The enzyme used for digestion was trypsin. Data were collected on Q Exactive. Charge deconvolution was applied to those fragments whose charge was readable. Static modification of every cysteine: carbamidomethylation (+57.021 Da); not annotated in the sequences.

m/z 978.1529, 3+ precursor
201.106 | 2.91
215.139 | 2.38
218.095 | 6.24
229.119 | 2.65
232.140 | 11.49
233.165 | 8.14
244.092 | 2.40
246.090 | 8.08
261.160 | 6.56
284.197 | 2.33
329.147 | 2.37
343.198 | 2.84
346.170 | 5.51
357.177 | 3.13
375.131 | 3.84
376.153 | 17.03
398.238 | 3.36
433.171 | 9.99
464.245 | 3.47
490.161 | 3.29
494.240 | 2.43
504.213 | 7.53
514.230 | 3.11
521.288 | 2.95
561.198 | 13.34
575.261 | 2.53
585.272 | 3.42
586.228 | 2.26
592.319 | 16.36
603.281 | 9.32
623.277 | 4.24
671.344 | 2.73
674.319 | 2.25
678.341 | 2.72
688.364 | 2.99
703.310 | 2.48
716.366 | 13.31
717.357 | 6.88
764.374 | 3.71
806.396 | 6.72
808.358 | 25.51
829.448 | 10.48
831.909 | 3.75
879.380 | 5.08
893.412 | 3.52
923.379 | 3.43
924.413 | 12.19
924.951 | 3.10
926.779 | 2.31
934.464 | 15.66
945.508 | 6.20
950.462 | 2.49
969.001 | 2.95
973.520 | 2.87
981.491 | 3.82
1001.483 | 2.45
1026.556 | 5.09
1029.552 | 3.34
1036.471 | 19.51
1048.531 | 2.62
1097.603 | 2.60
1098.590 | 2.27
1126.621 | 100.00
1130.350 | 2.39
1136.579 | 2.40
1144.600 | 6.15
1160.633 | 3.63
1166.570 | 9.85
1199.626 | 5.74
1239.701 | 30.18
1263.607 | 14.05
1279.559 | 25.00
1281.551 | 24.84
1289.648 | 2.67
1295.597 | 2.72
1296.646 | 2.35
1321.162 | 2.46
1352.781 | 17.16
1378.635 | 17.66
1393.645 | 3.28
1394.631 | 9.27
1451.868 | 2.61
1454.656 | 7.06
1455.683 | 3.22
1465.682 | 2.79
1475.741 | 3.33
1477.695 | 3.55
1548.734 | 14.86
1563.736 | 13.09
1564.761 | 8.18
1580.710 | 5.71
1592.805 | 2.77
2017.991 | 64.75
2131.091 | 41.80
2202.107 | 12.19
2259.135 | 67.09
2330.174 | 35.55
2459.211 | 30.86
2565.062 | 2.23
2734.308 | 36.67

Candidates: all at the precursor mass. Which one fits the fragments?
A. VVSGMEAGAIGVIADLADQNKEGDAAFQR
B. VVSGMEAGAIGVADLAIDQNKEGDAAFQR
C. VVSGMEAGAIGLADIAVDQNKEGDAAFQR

C, VVSGMEAGAIGLADIAVDQNKEGDAAFQR. b and y ion matches: 16 for A, 16 for B and 18 for C.

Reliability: near certain, 99%
Annotated peaks: 244.092: internal-GDA | 284.197: internal-IGL | 329.147: internal-EAGA | 343.198: b4 | 357.177: internal-GLAD | 521.288: y4 | 585.272: b6-H2O | 592.319: y5 | 603.281: b6 | 674.319: b7 | 764.374: y7 | 893.412: y8 | 1263.607: y11 | 1378.635: y12 | 1477.695: y13 | 1548.734: y14 | 2017.991: y19 | 2131.091: y20 | 2202.107: y21 | 2259.135: y22 | 2330.174: y23 | 2459.211: y24 | 2734.308: y27